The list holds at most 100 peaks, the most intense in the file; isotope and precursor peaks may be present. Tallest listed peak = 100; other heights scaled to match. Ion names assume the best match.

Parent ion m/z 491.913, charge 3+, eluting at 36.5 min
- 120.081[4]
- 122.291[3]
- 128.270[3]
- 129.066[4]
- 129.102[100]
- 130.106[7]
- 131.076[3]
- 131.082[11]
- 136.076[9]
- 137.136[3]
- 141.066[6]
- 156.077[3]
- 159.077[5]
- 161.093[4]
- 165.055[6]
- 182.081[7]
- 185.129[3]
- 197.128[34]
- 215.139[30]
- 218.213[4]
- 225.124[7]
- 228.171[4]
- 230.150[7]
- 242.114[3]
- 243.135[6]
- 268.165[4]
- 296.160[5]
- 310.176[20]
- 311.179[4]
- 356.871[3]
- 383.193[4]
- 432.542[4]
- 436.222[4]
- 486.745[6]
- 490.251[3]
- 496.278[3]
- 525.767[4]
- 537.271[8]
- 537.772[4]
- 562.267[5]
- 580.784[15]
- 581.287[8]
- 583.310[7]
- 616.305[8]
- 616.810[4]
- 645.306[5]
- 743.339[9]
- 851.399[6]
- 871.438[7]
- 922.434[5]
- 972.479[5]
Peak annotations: 182.08 y1 +Y, 310.18 y2 +K, 496.28 y4 +SV, 583.31 y5 +S, 743.34 y6 +C[Carbamidomethyl], 871.44 y7 +K, 436.22 y7++, 972.48 y8 +T, 486.75 y8++, 537.27 y9++ +T, 580.78 y10++ +S, 616.31 y11++ +A, 243.14 b2 +EL, 225.12 b2-H2O, 296.16 b3-H2O, 383.19 b4-H2O, 215.14 a2, 136.08 imm. Y, 311.18 y2 13C, 537.77 y9++ 13C, 581.29 y10++ 13C, 616.81 y11++ 13C
Putative peptide: ELASTTKC[Carbamidomethyl]SSVKY
Certainty: 99%
Mods: carbamidomethylation on C8; Molecular formula: C62H104N16O23S; Matched intensity: 41%; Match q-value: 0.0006; Observed mass: 1472.717 Da; Order not fixed by the main ion series: E1-L2, S10-V11

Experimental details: The sample was digested using Asp-N. These are HCD spectra acquired on Orbitrap Exploris 480.